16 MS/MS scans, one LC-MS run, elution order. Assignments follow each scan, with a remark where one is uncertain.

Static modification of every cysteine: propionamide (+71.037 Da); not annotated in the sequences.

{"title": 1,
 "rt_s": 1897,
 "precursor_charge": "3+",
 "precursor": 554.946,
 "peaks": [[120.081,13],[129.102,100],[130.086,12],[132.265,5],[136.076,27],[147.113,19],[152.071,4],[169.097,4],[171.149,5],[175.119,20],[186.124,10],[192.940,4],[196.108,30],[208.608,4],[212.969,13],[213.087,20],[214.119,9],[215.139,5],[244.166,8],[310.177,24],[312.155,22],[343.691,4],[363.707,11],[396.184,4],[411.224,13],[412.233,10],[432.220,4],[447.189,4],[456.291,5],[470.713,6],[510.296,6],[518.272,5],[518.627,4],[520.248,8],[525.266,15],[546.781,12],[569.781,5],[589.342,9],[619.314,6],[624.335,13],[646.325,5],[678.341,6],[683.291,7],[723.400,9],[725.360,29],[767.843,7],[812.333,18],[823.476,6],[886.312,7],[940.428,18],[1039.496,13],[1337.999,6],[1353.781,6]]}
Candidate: (fo)-GKPDVVVKEDEEYK 85%
Modifications: formylation on the N-terminus | Intensity explained: 67% | Cleavages seen: 9 of 13 | Protein's organism: Bos taurus
Annotated peaks: 147.113 [y1] | 310.177 [y2] | 683.291 [y5] | 812.333 [y6] | 940.428 [y7] | 470.713 [y7 2+] | 1039.496 [y8] | 520.248 [y8 2+] | 569.781 [y9 2+] | 619.314 [y10 2+] | 725.360 [y12 2+] | 214.119 [b2] | 525.266 [b5] | 624.335 [b6] | 723.400 [b7] | 129.102 [y1-H2O] | 130.086 [y1-NH3] | 196.108 [b2-H2O] | 186.124 [a2] | 213.087 [internal PD] | 312.155 [internal PDV] | 411.224 [internal PDVV] | 136.076 [imm(Y)]

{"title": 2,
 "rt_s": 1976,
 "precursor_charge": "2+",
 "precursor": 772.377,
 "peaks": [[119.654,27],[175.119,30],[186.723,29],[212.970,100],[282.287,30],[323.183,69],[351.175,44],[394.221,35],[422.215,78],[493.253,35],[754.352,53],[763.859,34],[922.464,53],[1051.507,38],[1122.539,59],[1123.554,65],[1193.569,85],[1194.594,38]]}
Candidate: VGGHAAEYGAEALE(me)R 20% / VGGHAAEYGAE(me)ALER 20%
Annotated peaks, assuming the first: 175.119 [y1] | 922.464 [y8] | 1051.507 [y9] | 1122.539 [y10] | 351.175 [b4] | 422.215 [b5] | 493.253 [b6] | 323.183 [a4] | 394.221 [a5] | 763.859 [precursor-NH3 2+]

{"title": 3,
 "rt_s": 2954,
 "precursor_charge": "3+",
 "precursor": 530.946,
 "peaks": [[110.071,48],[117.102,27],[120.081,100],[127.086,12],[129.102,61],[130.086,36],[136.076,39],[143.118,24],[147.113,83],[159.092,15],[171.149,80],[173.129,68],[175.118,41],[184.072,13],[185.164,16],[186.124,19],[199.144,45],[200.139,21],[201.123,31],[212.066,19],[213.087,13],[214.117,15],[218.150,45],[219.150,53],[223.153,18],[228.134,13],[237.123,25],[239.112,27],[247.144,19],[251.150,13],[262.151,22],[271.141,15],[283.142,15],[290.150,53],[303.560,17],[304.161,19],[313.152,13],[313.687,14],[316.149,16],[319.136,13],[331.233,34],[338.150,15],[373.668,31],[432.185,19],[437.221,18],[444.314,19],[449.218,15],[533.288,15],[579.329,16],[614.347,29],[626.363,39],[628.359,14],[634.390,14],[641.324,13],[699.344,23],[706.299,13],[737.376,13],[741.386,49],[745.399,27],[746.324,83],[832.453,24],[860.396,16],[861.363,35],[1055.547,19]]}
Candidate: VW(kyn)FVSNIDGTHIAK 90%
Modifications: oxidation to kynurenine on W2 | Intensity explained: 38% | Cleavages seen: 8 of 13 | Protein's organism: Bos taurus
Annotated peaks: 147.113 [y1] | 218.150 [y2] | 331.233 [y3] | 626.363 [y6] | 313.687 [y6 2+] | 741.386 [y7] | 1055.547 [y10] | 290.150 [b2] | 437.221 [b3] | 129.102 [y1-H2O] | 130.086 [y1-NH3] | 200.139 [y2-H2O] | 201.123 [y2-NH3] | 262.151 [a2] | 110.071 [imm(H)] | 120.081 [imm(F)] | 159.092 [imm(W)]

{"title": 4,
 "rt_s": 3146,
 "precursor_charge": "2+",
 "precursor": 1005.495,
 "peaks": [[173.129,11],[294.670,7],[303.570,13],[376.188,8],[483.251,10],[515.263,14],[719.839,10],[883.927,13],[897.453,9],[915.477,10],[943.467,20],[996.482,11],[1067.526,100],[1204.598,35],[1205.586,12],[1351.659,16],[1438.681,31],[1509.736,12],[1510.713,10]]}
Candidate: SGVGSLASFHPQQFQYTR 90%
Modifications: none | Intensity explained: 74% | Cleavages seen: 6 of 17 | Protein's organism: Bos taurus | Peptide ends: one end was not made by the enzyme
Annotated peaks: 1067.526 [y8] | 1204.598 [y9] | 1351.659 [y10] | 1438.681 [y11] | 719.839 [y11 2+] | 1509.736 [y12] | 883.927 [y15 2+] | 943.467 [b10] | 483.251 [b6-H2O] | 996.482 [precursor-H2O 2+]

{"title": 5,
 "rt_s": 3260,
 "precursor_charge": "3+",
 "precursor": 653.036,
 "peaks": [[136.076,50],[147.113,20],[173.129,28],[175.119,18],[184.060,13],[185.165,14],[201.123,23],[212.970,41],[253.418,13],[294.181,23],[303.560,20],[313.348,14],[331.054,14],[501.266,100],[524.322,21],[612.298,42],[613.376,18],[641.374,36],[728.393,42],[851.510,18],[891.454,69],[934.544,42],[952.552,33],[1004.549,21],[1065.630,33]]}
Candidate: ISNRGIPLTIYVQPEQK via the M+1 peak 99%
Modifications: none | Intensity explained: 78% | Cleavages seen: 8 of 16 | Protein's organism: Bos taurus
Annotated peaks: 147.113 [y1] | 501.266 [y4] | 728.393 [y6] | 891.454 [y7] | 1004.549 [y8] | 201.123 [b2] | 641.374 [b6] | 851.510 [b8] | 952.552 [b9] | 1065.630 [b10] | 612.298 [y5-NH3] | 934.544 [b9-H2O] | 524.322 [b10-H2O 2+] | 173.129 [a2] | 613.376 [a6] | 136.076 [imm(Y)]

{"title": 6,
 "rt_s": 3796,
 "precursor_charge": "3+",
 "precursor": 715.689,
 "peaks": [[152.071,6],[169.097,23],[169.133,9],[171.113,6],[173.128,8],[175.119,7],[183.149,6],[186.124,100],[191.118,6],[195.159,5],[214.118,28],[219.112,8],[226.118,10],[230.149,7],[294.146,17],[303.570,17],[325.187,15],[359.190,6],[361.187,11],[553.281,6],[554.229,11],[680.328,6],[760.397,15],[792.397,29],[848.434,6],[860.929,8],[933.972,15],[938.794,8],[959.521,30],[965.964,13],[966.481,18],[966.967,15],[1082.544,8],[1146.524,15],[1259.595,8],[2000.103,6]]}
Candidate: NVFAEPQVLHNDLIMEM(ox)K via the M+1 peak 85%
Modifications: oxidation on M17 | Intensity explained: 61% | Cleavages seen: 7 of 17 | Protein's organism: Bos taurus
Annotated peaks: 294.146 [y2] | 554.229 [y4] | 1146.524 [y9] | 1259.595 [y10] | 792.397 [y13 2+] | 965.964 [y16 2+] | 214.118 [b2] | 361.187 [b3] | 230.149 [y2-CH4SO] | 359.190 [y3-CH4SO] | 760.397 [y13-CH4SO 2+] | 933.972 [y16-CH4SO 2+] | 186.124 [a2] | 191.118 [internal FA-CO] | 219.112 [internal FA] | 226.118 [internal PQ] | 325.187 [internal PQV]

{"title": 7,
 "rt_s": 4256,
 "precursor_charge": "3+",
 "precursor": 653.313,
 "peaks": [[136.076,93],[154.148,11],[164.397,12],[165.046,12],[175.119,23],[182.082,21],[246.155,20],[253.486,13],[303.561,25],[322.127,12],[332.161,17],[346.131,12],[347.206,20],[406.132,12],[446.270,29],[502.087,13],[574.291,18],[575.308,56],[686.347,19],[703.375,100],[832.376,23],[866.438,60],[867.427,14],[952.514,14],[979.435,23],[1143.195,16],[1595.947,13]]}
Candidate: LW(diox)LEEEM(ox)LYQEVTAR 90%
Modifications: dioxidation on W2 and oxidation on M7 | Intensity explained: 68% | Cleavages seen: 10 of 14 | Protein's organism: Bos taurus
Annotated peaks: 175.119 [y1] | 246.155 [y2] | 347.206 [y3] | 446.270 [y4] | 575.308 [y5] | 703.375 [y6] | 866.438 [y7] | 332.161 [b2] | 574.291 [b4] | 832.376 [b6] | 686.347 [y6-NH3] | 136.076 [imm(Y)]

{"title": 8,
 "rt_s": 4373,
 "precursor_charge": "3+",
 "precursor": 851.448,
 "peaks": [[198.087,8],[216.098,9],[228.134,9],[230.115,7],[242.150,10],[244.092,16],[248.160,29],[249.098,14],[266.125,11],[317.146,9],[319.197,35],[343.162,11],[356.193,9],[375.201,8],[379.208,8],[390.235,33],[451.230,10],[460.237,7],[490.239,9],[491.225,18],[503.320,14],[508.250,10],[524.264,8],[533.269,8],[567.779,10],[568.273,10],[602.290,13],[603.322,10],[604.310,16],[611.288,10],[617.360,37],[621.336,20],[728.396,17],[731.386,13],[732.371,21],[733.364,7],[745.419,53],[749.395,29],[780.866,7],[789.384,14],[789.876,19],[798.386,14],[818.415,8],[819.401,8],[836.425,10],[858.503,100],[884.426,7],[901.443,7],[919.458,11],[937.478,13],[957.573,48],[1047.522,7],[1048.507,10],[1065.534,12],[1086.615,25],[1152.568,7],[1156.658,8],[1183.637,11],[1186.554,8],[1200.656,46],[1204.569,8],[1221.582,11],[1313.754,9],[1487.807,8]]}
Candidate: QHLQ(deam)IQSTQSSLNEVIQNLAATK 99%
Modifications: deamidation on Q4 | Intensity explained: 91% | Cleavages seen: 19 of 22
Annotated peaks: 248.160 [y2] | 319.197 [y3] | 390.235 [y4] | 503.320 [y5] | 617.360 [y6] | 745.419 [y7] | 858.503 [y8] | 957.573 [y9] | 1086.615 [y10] | 1200.656 [y11] | 1487.807 [y14] | 266.125 [b2] | 379.208 [b3] | 508.250 [b4] | 621.336 [b5] | 749.395 [b6] | 375.201 [b6 2+] | 836.425 [b7] | 937.478 [b8] | 1065.534 [b9] | 533.269 [b9 2+] | 1152.568 [b10] | 798.386 [b14 2+] | 728.396 [y7-NH3] | 1183.637 [y11-NH3] | 249.098 [b2-NH3] | 490.239 [b4-H2O] | 491.225 [b4-NH3] | 603.322 [b5-H2O] | 604.310 [b5-NH3] | 731.386 [b6-H2O] | 732.371 [b6-NH3] | 818.415 [b7-H2O] | 819.401 [b7-NH3] | 919.458 [b8-H2O] | 460.237 [b8-H2O 2+] | 1047.522 [b9-H2O] | 1048.507 [b9-NH3] | 524.264 [b9-H2O 2+] | 567.779 [b10-H2O 2+] | 568.273 [b10-NH3 2+] | 1221.582 [b11-H2O] | 789.384 [b14-H2O 2+] | 789.876 [b14-NH3 2+] | 198.087 [internal QS-H2O] | 216.098 [internal QS] | 228.134 [internal LN] | 230.115 [internal TQ] | 242.150 [internal IQ] | 244.092 [internal NE] | 317.146 [internal QST] | 343.162 [internal NEV] | 356.193 [internal IQN]

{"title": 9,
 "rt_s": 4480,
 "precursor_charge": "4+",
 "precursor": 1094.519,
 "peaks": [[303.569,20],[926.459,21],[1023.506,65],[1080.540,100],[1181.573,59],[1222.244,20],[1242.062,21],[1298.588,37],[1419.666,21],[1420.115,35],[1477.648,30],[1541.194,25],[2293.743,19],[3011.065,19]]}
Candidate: VYQDM(ox)DQPLSHYLVSSSHN(deam)TYLLEDQLTGPSSTEAYIR 25% / VYQDM(ox)DQ(deam)PLSHYLVSSSHNTYLLEDQLTGPSSTEAYIR 10% / VYQ(deam)DM(ox)DQPLSHYLVSSSHNTYLLEDQLTGPSSTEAYIR 10% / VYQDM(ox)DQPLSHYLVSSSHNTYLLEDQLTGPSSTEAYIR via the M+1 peak 10%
Annotated peaks, assuming the first: 926.459 [y8] | 1023.506 [y9] | 1080.540 [y10] | 1181.573 [y11] | 1242.062 [b21 2+] | 1298.588 [b22 2+] | 1419.666 [b24 2+] | 1541.194 [b26 2+]

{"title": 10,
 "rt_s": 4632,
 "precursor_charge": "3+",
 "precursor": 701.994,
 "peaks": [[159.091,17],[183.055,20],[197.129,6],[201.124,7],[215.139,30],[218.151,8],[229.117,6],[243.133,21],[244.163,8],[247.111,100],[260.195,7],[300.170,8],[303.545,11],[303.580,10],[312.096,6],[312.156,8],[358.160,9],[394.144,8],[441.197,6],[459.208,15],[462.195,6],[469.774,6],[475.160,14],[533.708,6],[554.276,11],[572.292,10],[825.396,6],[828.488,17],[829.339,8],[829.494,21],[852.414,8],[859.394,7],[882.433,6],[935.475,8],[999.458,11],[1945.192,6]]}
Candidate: LEDTLWTGLTDTHVQM(ox)PM 85%
Modifications: oxidation on M16 | Intensity explained: 48% | Cleavages seen: 6 of 17 | Protein's organism: Bos taurus | Peptide ends: one end was not made by the enzyme
Annotated peaks: 247.111 [y2] | 394.144 [y3] | 243.133 [b2] | 358.160 [b3] | 459.208 [b4] | 572.292 [b5] | 441.197 [b4-H2O] | 215.139 [a2] | 300.170 [internal LW] | 159.091 [imm(W)]

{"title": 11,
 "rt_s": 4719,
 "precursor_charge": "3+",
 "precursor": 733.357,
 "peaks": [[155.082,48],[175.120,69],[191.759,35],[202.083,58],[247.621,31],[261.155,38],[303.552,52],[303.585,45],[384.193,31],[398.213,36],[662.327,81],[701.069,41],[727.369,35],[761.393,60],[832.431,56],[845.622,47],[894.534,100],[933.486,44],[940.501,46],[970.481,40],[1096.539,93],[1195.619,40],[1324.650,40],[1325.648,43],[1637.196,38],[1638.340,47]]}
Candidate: SNGPEFLQEVYTAVTYHNK via the M+1 peak 98%
Modifications: none | Intensity explained: 49% | Cleavages seen: 10 of 18 | Protein's organism: Bos taurus
Annotated peaks: 261.155 [y2] | 398.213 [y3] | 662.327 [y5] | 761.393 [y6] | 832.431 [y7] | 933.486 [y8] | 1096.539 [y9] | 1195.619 [y10] | 1324.650 [y11] | 202.083 [b2] | 155.082 [internal GP] | 1325.648 [y11 13C]

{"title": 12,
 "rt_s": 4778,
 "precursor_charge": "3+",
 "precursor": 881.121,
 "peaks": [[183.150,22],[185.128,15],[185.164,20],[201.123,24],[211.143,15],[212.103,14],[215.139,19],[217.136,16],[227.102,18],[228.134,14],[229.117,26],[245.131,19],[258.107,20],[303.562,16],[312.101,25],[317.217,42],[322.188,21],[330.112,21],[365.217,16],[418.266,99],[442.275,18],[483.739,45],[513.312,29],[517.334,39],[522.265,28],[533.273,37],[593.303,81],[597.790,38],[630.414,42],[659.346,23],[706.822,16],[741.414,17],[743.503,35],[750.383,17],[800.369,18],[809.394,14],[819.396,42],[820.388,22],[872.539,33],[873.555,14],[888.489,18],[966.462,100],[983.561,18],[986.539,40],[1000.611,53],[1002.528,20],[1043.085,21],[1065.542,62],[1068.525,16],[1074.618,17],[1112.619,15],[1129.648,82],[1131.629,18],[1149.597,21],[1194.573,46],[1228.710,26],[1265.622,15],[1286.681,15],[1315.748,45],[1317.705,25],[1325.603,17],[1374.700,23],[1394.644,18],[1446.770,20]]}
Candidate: TVGPYGETFNKAM(ox)VQQLDTLRQK via the M+1 peak 50%
Annotated peaks: 1129.648 [y9] | 1228.710 [y10] | 1446.770 [y12] | 201.123 [b2] | 1194.573 [b11] | 597.790 [b11 2+] | 1265.622 [b12] | 706.822 [b13 2+] | 820.388 [b15 2+] | 983.561 [y8-H2O] | 1112.619 [y9-NH3] | 1394.644 [b13-H2O]

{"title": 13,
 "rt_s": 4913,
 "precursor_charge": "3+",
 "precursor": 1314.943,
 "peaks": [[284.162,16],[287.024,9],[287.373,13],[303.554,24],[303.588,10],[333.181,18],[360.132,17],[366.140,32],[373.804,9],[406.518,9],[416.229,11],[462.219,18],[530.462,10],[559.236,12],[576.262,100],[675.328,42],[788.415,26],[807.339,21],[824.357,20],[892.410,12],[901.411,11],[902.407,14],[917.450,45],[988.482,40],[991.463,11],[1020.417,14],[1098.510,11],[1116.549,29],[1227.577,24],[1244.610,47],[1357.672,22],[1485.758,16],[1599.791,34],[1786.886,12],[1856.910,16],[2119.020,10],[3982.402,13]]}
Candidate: STIYCNAIAQGGQEEWDFAWNQLQQAELVNEADK via the M+2 peak 85%
Modifications: only the fixed ones | Intensity explained: 70% | Cleavages seen: 14 of 33 | Protein's organism: Bos taurus
Annotated peaks: 333.181 [y3] | 462.219 [y4] | 576.262 [y5] | 675.328 [y6] | 788.415 [y7] | 917.450 [y8] | 988.482 [y9] | 1116.549 [y10] | 1244.610 [y11] | 1485.758 [y13] | 1599.791 [y14] | 1856.910 [y16] | 2119.020 [y18] | 824.357 [b7] | 559.236 [y5-NH3] | 1227.577 [y11-NH3] | 284.162 [b3-H2O] | 807.339 [b7-NH3] | 991.463 [b9-NH3] | 360.132 [internal CNA]

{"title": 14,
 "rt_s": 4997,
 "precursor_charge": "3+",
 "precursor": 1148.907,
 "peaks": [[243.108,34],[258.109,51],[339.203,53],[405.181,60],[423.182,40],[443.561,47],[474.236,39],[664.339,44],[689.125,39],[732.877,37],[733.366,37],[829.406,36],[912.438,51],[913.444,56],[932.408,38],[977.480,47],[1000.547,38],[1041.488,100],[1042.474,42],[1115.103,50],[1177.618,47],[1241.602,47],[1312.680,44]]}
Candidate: EQLLDKTENQITSLETMVQSIEFTQIEM(ox)K via the M+2 peak 90%
Modifications: oxidation on M28 | Intensity explained: 49% | Cleavages seen: 7 of 28 | Protein's organism: Bos taurus
Annotated peaks: 423.182 [y3] | 664.339 [y5] | 912.438 [y7] | 1041.488 [y8] | 1241.602 [y10] | 258.109 [b2] | 1312.680 [b11] | 405.181 [y3-H2O] | 243.108 [internal NQ] | 913.444 [y7 13C]

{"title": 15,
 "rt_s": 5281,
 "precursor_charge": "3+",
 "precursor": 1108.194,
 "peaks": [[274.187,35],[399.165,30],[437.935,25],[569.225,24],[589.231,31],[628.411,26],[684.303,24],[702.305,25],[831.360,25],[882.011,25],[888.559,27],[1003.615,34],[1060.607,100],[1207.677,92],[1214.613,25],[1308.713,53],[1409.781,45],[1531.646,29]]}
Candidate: ELCDGLELENEDVYM(ox)ATTFGDFIQLLVR via the M+2 peak 65% / ELCDGLELEN(deam)EDVYM(ox)ATTFGDFIQLLVR via the M+1 peak 25%
Protein's organism: Bos taurus
Annotated peaks, assuming the first: 274.187 [y2] | 628.411 [y5] | 888.559 [y7] | 1060.607 [y9] | 1207.677 [y10] | 1308.713 [y11] | 1409.781 [y12] | 589.231 [b5] | 702.305 [b6] | 831.360 [b7] | 399.165 [b3-H2O] | 684.303 [b6-H2O]

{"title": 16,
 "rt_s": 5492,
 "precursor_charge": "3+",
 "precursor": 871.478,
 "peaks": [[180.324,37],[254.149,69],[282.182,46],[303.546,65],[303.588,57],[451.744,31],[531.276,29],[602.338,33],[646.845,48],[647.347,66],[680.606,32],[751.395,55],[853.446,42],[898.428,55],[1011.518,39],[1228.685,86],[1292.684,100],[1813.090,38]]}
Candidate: GTLLFNNIFSIVPALLM(ox)GFSELAK via the M+1 peak 50% / GTLLFN(deam)NIFSIVPALLM(ox)GFSELAK 5%
Annotated peaks, assuming the first: 751.395 [y7] | 898.428 [y8] | 1011.518 [y9] | 1292.684 [y12] | 646.845 [y12 2+] | 1228.685 [y12-CH4SO] | 254.149 [b3-H2O] | 282.182 [internal PAL] | 647.347 [y12 2+ 13C]

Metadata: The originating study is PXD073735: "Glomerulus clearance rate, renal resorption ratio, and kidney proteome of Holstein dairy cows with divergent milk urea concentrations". This one is from Bos taurus. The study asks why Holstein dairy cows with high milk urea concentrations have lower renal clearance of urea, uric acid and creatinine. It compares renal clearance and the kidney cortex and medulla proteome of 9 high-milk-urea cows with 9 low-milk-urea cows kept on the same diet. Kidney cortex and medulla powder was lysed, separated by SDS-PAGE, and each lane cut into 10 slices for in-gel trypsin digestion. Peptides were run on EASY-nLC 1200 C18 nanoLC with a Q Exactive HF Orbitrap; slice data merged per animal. Recorded for this sample: strain: German Holstein; material: kidney cortex and medulla; medium: total mixed ration, 15% crude protein. Digestion protease: trypsin. Measured on Q Exactive HF.